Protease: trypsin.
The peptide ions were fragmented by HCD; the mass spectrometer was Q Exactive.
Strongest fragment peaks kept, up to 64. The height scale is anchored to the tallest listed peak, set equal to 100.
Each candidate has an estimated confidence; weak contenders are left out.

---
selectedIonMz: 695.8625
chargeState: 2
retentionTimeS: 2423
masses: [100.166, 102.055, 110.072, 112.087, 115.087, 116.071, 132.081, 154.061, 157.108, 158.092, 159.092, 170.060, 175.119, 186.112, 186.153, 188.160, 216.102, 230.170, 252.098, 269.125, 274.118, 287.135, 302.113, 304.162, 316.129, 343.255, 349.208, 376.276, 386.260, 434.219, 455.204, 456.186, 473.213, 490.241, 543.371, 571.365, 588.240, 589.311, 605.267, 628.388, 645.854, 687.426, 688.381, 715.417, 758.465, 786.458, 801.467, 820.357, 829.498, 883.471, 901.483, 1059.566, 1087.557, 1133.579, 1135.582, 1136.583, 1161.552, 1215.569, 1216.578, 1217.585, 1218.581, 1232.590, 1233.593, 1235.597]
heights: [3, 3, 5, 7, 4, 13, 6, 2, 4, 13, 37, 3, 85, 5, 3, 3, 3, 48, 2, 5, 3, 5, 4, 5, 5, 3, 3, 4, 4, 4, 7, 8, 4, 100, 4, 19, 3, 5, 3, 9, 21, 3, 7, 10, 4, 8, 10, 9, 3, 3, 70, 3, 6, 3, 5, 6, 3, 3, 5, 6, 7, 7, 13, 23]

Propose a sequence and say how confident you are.
[TMT6plex]-LK[Succinyl]GSADWER (confidence 90%)

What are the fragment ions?
102.055 -> E immonium, 112.087 -> R-NH3 immonium, 157.108 -> y_1-H2O, 158.092 -> y_1-NH3, 159.092 -> W immonium, 175.119 -> y_1, 230.170 -> tag ion, 274.118 -> DW-CO internal, 287.135 -> y_2-NH3, 302.113 -> DW internal, 304.162 -> y_2, 316.129 -> WE internal, 343.255 -> b_1, 349.208 -> b_4-H2O++, 473.213 -> y_3-NH3, 490.241 -> y_3, 543.371 -> a_2, 571.365 -> b_2, 588.240 -> y_4-NH3, 605.267 -> y_4, 628.388 -> b_3, 687.426 -> a_4, 715.417 -> b_4, 758.465 -> a_5, 786.458 -> b_5, 820.357 -> y_7, 883.471 -> b_6-H2O, 901.483 -> b_6, 1059.566 -> a_7, 1087.557 -> b_7

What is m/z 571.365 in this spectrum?
The identity of the m/z 571.365 peak is b_2: the first 2 residues (LK), charge 1+.

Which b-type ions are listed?
b1, b2, b3, b4, b5, b6 and b7.

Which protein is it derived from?
Titin (Ttn, A2ASS6), residues 19930 to 19938.

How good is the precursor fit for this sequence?
Since the calculated m/z is 695.8618, the error works out to +0.9 ppm.